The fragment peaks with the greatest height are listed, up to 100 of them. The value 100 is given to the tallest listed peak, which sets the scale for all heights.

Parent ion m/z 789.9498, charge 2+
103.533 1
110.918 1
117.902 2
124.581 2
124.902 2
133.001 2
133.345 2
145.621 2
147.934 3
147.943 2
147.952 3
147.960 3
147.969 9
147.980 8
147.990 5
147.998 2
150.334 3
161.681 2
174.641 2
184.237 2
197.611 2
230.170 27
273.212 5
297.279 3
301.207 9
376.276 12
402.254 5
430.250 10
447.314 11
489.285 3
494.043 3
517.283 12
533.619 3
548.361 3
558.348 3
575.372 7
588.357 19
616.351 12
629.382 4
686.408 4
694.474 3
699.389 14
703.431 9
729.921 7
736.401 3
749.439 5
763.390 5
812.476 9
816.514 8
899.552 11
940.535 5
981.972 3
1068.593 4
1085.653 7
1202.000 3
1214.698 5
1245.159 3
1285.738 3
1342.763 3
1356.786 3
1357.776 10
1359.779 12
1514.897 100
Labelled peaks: {"376.28": "y1 +K[TMT6plex]", "447.31": "y2 +A", "575.37": "y3 +Q", "703.43": "y4 +Q", "816.51": "y5 +I", "301.21": "b1 +[TMT6plex]-A", "430.25": "b2 +E", "517.28": "b3 +S", "616.35": "b4 +V", "763.39": "b5 +M[Oxidation]", "558.35": "y3-NH3", "686.41": "y4-NH3", "899.55": "y6-CH4SO", "1085.65": "y8-CH4SO", "1214.70": "y9-CH4SO", "699.39": "b5-CH4SO", "812.48": "b6-CH4SO", "940.54": "b7-CH4SO", "1068.59": "b8-CH4SO", "273.21": "a1", "402.25": "a2", "489.29": "a3", "588.36": "a4", "230.17": "intact tag"}
Best candidate: [TMT6plex]-AESVM[Oxidation]IQQAK[TMT6plex]
Conf.: 0.99
PTMs: a TMT 6/10/11-plex tag on the N-terminus, oxidation on M5 and a TMT 6/10/11-plex tag on K10; Elemental formula: C62[13C]8H121N15[15N]2O21S; Calculated monoisotopic mass: 1577.8853 Da; Precursor error: -0.1 ppm; Share of listed intensity explained: 48%; Bonds covered: 9 of 9; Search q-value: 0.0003; From protein: Kinesin-like protein (KIF2C, A0A8C0NI34); Protein's organism: Canis lupus; Precursor neutral mass: 1577.885 Da

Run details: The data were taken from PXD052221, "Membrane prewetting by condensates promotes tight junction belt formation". The sample was sourced from Canis lupus familiaris. APEX2 biotin-phenol labelling, SP3 digestion with trypsin, TMT10plex labelling, high-pH fractionation into 6 fractions, nanoLC on Orbitrap Fusion Lumos, data-dependent acquisition. The peptides result from digestion with trypsin. Data were collected on Orbitrap Fusion Lumos.